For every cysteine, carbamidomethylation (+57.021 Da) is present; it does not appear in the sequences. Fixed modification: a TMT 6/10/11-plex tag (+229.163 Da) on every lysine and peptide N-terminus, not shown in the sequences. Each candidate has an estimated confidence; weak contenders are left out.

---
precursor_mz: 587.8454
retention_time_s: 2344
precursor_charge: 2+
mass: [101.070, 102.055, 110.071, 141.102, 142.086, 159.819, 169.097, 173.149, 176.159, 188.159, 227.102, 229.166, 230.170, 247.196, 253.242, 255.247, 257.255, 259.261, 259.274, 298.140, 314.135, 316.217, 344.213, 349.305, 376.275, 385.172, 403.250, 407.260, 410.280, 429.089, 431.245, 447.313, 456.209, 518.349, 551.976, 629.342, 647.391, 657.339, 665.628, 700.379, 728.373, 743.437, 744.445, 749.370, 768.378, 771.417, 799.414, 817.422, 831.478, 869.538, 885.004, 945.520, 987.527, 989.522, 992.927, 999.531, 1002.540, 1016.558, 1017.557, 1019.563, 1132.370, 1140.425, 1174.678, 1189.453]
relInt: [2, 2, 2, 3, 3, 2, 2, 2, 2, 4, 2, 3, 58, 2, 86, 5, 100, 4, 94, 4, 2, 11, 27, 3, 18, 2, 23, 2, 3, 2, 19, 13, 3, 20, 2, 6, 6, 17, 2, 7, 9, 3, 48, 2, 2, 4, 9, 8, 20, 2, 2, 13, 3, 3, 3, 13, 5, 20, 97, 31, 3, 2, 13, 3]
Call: NSPEAAK (secure, 99%)
PTMs: only the fixed ones
Formula: C45[13C]8H89N11[15N]2O16
Intensity explained: 38%
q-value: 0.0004
Source protein: Protein disulfide isomerase family A, member 5 (MGAL_10B034982, A0A8B6H751)
Residues: 413-419
Protein's organism: Mytilus galloprovincialis
Measured neutral mass: 1173.676 Da
Stretches of unproven order: none
Annotated peaks:
102.06 immonium E
230.17 whole tag
298.14 int(PEA)
314.14 int(SPE)
316.22 a1
344.21 b1
376.28 y1
385.17 int(SPEA)
403.25 a2
431.25 b2
447.31 y2
518.35 y3
629.34 a4
647.39 y4
657.34 b4
700.38 a5
728.37 b5
744.45 y5
771.42 a6
799.41 b6
831.48 y6
1174.68 prec

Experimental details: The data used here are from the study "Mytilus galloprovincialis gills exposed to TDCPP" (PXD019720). Taxon: Mytilus galloprovincialis. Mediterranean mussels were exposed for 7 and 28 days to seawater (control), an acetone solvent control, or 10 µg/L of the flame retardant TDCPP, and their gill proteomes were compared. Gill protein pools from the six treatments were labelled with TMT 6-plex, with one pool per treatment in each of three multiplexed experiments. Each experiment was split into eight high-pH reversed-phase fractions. Sample details: run type: fraction series; material: gills; mixed conditions: control, solvent control (acetone) and TDCPP 10 µg/L at 7 and 28 days; extract: high pH reversed-phase peptide fraction; fraction: fraction 3. Digestion was done with trypsin. Acquisition instrument: LTQ Orbitrap Elite.